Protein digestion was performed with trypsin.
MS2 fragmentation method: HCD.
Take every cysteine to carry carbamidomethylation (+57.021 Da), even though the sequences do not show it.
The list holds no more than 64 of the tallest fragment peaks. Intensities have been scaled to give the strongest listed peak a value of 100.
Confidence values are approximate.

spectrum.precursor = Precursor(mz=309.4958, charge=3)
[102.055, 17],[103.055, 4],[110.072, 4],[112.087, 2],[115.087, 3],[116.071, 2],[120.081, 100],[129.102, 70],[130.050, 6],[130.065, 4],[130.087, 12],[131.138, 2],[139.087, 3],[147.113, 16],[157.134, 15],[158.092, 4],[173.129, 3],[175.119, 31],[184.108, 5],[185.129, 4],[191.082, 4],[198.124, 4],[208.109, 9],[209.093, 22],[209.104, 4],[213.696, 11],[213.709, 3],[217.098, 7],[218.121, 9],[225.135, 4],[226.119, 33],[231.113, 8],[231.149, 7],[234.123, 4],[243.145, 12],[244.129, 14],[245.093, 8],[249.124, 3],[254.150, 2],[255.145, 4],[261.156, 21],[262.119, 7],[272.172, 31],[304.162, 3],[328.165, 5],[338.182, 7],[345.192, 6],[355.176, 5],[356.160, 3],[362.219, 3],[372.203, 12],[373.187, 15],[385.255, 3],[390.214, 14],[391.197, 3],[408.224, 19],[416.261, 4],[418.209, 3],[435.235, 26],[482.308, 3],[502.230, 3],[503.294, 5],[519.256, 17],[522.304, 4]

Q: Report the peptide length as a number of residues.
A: Number of residues: 7.

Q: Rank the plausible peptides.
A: KNFEFNK, near certain

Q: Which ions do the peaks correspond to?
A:
  147.11 y1
  261.16 y2
  408.22 y3
  243.15 b2
  390.21 b3
  519.26 b4
  129.10 y1-H2O
  130.09 y1-NH3
  244.13 y2-NH3
  391.20 y3-NH3
  225.14 b2-H2O
  226.12 b2-NH3
  372.20 b3-H2O
  373.19 b3-NH3
  502.23 b4-NH3
  362.22 a3
  234.12 int. NF-CO
  262.12 int. NF
  102.06 Imm-E
  120.08 Imm-F

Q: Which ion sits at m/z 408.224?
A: m/z 408.224 = y3; the last 3 residues (FNK), charge 1+.